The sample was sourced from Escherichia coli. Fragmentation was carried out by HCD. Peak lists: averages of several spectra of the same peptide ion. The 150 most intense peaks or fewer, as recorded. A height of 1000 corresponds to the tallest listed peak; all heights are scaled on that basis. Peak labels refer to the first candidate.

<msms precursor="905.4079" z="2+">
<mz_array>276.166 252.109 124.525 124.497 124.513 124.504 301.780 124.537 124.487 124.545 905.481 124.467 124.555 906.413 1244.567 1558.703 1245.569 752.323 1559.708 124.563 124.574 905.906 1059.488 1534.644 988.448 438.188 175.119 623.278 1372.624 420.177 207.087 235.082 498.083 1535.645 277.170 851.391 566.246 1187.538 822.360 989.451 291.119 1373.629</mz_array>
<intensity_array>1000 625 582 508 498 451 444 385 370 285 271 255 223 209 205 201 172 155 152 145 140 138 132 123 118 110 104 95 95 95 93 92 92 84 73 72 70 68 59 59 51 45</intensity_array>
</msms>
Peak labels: 175.119 = y1 +R, 276.166 = y2 +T, 752.323 = y6, 851.391 = y7 +V, 988.448 = y8 +H, 1059.488 = y9 +A, 1244.567 = y11 +GQ, 1372.624 = y12 +Q, 1558.703 = y13 +W, 252.109 = b2 +HN, 438.188 = b3 +W, 566.246 = b4 +Q, 822.360 = b7 +GQA, 1187.538 = b10 +HVE, 1534.644 = b13 +MTD, 235.082 = b2-NH3, 420.177 = b3-H2O, 277.170 = y2 iso1, 989.451 = y8 iso1, 1245.569 = y11 iso1, 1373.629 = y12 iso1, 1535.645 = b13 iso1, 1559.708 = y13 iso1
First choice: HNWQGQAHVEMTDTR (confidence 99%)
Calculated monoisotopic mass: 1808.8013 Da | Cleavages seen: 10 of 14 | Protein's organism: Escherichia coli | Residues whose order the peaks leave open: H1-N2, G5-Q6, M11-D13